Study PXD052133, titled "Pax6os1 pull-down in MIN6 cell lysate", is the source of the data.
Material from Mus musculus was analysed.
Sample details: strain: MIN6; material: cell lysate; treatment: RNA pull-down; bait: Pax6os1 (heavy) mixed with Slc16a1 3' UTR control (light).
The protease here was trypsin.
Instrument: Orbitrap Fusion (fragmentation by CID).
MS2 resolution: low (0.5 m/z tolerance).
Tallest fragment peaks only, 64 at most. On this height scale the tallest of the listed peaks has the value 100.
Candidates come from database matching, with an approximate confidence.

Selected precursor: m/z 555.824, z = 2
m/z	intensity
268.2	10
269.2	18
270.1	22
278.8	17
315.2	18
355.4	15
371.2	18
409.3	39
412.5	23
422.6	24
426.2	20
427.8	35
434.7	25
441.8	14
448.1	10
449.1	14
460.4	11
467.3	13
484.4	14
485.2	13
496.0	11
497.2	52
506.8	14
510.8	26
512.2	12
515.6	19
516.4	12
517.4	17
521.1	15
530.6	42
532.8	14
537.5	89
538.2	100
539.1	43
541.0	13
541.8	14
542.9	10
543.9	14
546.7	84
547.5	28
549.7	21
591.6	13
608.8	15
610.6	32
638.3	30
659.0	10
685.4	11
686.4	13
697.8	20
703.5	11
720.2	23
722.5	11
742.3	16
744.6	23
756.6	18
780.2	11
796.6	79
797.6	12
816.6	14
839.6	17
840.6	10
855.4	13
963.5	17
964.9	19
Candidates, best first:
* SNIWLAAVTK[+8.0142] (confidence 99%)
Monoisotopic mass: 1109.6324 Da
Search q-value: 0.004
From protein: AP-2 complex subunit mu (Ap2m1, P84091)
Position in protein: 61-70
Precursor neutral mass: 1109.633 Da
Stretches of unproven order: S1-I3, T9-K10
Labelled peaks: 355.4 (y3), 426.2 (y4), 497.2 (y5), 610.6 (y6), 796.6 (y7), 315.2 (b3), 685.4 (b6), 756.6 (b7), 855.4 (b8), 546.7 (p-H2O^2+), 797.6 (y7 isotope)